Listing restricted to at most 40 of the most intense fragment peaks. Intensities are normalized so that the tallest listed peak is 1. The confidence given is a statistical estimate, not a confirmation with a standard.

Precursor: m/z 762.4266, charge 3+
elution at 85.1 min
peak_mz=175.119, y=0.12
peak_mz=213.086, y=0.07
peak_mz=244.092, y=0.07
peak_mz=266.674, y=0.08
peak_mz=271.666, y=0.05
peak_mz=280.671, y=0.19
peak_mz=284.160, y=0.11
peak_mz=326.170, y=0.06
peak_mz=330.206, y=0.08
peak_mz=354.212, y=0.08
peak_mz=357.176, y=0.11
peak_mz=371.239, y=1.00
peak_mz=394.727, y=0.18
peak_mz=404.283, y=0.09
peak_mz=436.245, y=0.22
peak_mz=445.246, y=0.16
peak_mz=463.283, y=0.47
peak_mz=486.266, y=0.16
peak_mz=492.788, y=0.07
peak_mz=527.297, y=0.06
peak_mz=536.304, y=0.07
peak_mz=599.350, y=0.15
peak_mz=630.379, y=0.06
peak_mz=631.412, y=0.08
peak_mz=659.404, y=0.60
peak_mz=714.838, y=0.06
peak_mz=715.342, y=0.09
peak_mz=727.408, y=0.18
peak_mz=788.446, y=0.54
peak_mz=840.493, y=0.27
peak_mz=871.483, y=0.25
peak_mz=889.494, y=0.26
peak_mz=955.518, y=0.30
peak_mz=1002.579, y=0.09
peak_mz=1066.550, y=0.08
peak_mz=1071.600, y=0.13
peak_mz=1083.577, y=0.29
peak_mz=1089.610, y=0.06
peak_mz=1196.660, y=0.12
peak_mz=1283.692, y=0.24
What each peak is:
| m/z | ion |
|---|---|
| 371.239 | y3 |
| 659.404 | b4 |
| 788.446 | b5 |
| 463.283 | b2 |
| 955.518 | y8 |
| 1083.577 | y9 |
| 840.493 | y7 |
| 889.494 | b6 |
| 871.483 | b6-H2O |
| 1283.692 | y11 |
| 727.408 | y6 |
| 486.266 | y4 |
| 599.350 | y5 |
| 1071.600 | b8-H2O |
| 1196.660 | y10 |
| 175.119 | y1 |
| 357.176 | internal LQD |
| 1002.579 | b7 |
| 631.412 | a4 |
| 1066.550 | y9-NH3 |
| 354.212 | y3-NH3 |
| 213.086 | internal DP |
| 244.092 | internal QD |
| 1089.610 | b8 |
| 326.170 | internal PVE |
Peptide matches: {"(+304.21)-GTPVETLSLQDLQLDPVR": "very strong"}
Modified residues: a TMTpro tag on the N-terminus; Chemical formula: C94[13C]7H170N24[15N]2O33; Calculated mass: 2284.2599 Da; Mass error: -0.9 ppm; Matched intensity: 78%; Bonds covered: 14 of 17; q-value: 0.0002; Protein: DUF366 domain-containing protein (Bd2230, Q6MKZ6); Position in protein: 147-164; Protein's organism: Bdellovibrio bacteriovorus; Order taken from the database: G1-T2, P3-V4, P16-V17

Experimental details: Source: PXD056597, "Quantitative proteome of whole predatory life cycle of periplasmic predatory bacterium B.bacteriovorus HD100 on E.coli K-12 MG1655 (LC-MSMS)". Derived from Bdellovibrio bacteriovorus HD100. The sample: strain: HD100 and K-12 MG1655; material: cell pellet; genotype: wild type; medium: Ca/HEPES buffer. The proteins underwent trypsin digestion. For these measurements the instrument was Orbitrap Fusion Lumos.